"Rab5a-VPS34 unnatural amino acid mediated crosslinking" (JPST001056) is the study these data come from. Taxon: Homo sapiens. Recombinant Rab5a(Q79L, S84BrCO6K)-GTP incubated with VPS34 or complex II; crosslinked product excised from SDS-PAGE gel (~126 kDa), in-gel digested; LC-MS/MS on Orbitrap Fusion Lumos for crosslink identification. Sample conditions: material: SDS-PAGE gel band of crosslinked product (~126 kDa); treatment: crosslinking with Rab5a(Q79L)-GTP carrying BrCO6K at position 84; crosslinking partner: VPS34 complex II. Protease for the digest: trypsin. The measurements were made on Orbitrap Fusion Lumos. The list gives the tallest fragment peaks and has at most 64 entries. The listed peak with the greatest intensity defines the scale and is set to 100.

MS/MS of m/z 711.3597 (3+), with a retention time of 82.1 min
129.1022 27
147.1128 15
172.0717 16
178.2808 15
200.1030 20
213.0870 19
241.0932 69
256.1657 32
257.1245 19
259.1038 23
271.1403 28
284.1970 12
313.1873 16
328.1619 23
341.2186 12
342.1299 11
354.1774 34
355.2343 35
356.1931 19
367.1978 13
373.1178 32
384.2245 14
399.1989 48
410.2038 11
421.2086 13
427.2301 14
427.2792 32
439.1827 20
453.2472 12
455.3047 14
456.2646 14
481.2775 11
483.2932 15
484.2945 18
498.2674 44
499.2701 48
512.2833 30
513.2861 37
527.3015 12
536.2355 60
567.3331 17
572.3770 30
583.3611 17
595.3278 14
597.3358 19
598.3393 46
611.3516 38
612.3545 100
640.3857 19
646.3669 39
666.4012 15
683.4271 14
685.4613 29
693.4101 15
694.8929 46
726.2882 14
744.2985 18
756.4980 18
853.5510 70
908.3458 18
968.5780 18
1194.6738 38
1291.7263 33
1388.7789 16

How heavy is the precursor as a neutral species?
From (m/z − 1.00728) × 3 we get 2131.057 Da.

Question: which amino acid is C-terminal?
Lysine, symbol K.

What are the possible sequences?
NGSLPDC[+57.0215]PPPEDPAIAQLLK
Confidence: secure, 99%

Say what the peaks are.
y1-H2O 129.10; y1 147.11; b2 172.07; b3-H2O 241.09; int(AIA) 256.17; b3 259.10; int(IAQ) 313.19; int(PED) 342.13; b4-H2O 354.18; int(QLL) 355.23; int(PDC[+57.0215]) 373.12; int(AIAQ) 384.22; int(PPPE) 421.21; y8++ 427.28; int(PPED) 439.18; int(PAIAQ) 481.28; int(PPPED) 536.24; y5 572.38; y12++ 646.37; y6 685.46; y13++ 694.89; b7-H2O 726.29; b7 744.30; y7 756.50; y8 853.55; y9 968.58; y11 1194.67; y12 1291.73; y13 1388.78

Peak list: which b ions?
b2, b3 and b7.

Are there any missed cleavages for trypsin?
None present.

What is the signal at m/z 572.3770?
That peak, m/z 572.3770, is y5: the last 5 residues (AQLLK), charge 1+.